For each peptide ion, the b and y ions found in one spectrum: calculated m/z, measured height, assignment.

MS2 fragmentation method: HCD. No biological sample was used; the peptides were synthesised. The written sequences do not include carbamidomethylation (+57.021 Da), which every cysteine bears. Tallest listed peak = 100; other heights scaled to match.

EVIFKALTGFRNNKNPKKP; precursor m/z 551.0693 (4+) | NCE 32
116.0706/100.00 y1;229.1183/50.00 b2;
235.1603/15.62 y4^2+;244.1656/32.81 y2;
292.1818/12.50 y5^2+;372.2605/7.81 y3;
467.5967/6.25 y12^3+;469.3133/42.19 y4;
505.2914/9.38 y13^3+;528.9705/10.94 y14^3+;
571.6688/40.62 y15^3+;583.3562/14.06 y5;
620.6916/53.12 y16^3+;650.3677/21.88 y11^2+;
653.3705/17.19 b17^3+;658.3863/39.06 y17^3+;
688.4028/7.81 b6;691.4091/6.25 y18^3+;
696.0688/42.19 b18^3+;700.8915/40.62 y12^2+;
745.9094/9.38 b13^2+;757.4335/25.00 y13^2+;
792.9521/43.75 y14^2+;809.9568/10.94 b14^2+;
856.9996/21.88 y15^2+;930.5338/15.62 y16^2+

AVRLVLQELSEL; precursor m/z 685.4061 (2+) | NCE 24
132.1019/17.00 y1;171.1128/13.00 b2;
261.1445/34.01 y2;327.2139/9.00 b3;
348.1765/54.98 y3;390.7581/8.00 b7^2+;
440.2980/5.00 b4;455.2794/77.98 b8^2+;
461.2606/18.99 y4;511.8215/62.01 b9^2+;
539.3664/50.98 b5;555.3375/42.99 b10^2+;
590.3032/18.01 y5;619.8588/21.00 b11^2+;
652.4504/46.00 b6;718.3618/16.00 y6;
780.5090/56.01 b7;831.4458/10.00 y7;
909.5516/83.01 b8;1022.6357/100.00 b9;
1109.6677/64.01 b10;1238.7103/22.00 b11

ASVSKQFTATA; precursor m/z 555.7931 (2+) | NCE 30
159.0764/20.00 b2;191.1026/100.00 y2;
258.1448/4.00 b3;262.1397/9.00 y3;
345.1768/16.00 b4;425.2269/11.00 b8^2+;
460.7455/6.00 b9^2+;511.2693/18.01 b10^2+;
601.3304/11.00 b6;748.3988/18.99 b7;
766.4094/7.00 y7;849.4465/23.00 b8;
853.4414/35.01 y8;920.4836/45.00 b9;
952.5098/7.00 y9

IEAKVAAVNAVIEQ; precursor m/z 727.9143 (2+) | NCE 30
147.0764/64.99 y1;243.1339/29.00 b2;
276.1190/38.99 y2;314.1711/7.00 b3;
389.2031/22.00 y3;442.2660/6.00 b4;
448.7636/52.98 b9^2+;484.2822/100.00 b10^2+;
488.2715/4.00 y4;533.8164/10.00 b11^2+;
541.3344/11.00 b5;559.3086/5.00 y5;
612.3715/14.00 b6;683.4086/18.01 b7;
782.4771/23.00 b8;967.5571/35.01 b10;
1066.6255/37.99 b11;1179.7096/11.00 b12;
1308.7522/5.00 b13